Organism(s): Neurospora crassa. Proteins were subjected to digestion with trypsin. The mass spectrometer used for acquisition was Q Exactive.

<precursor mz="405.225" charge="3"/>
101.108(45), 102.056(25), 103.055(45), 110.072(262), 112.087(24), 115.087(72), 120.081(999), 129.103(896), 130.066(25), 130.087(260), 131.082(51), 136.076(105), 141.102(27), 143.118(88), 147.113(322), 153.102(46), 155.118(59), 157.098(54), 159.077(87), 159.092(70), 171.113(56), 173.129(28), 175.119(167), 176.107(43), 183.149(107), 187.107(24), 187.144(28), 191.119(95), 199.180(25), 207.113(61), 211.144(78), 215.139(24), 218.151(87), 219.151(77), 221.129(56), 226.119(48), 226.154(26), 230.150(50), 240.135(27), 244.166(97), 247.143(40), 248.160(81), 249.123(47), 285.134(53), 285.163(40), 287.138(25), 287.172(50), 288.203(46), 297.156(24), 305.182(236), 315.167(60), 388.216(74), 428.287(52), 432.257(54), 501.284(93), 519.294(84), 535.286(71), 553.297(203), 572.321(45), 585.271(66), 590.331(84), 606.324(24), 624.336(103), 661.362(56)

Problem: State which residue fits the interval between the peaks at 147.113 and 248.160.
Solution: gap=101.047; residue=threonine (T); residue mass=101.048

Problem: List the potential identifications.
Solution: KFVGSAAFTGTK [very strong, 99%]

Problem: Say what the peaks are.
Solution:
  147.113 y1+
  248.160 y2+
  305.182 y3+
  553.297 y5+
  624.336 y6+
  432.257 b4+
  519.294 b5+
  590.331 b6+
  661.362 b7+
  129.103 y1-H2O+
  130.087 y1-NH3+
  230.150 y2-H2O+
  287.172 y3-H2O+
  388.216 y4-H2O+
  535.286 y5-H2O+
  606.324 y6-H2O+
  501.284 b5-H2O+
  572.321 b6-H2O+
  101.108 a1+
  131.082 internal-SA-CO
  157.098 internal-VG
  159.077 internal-SA
  219.151 internal-FV-CO
  221.129 internal-FT-CO
  247.143 internal-FV
  249.123 internal-FT
  315.167 internal-VGSA
  120.081 imm(F)

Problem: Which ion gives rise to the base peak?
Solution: The identity of the m/z 120.081 peak is imm(F): the immonium ion of phenylalanine.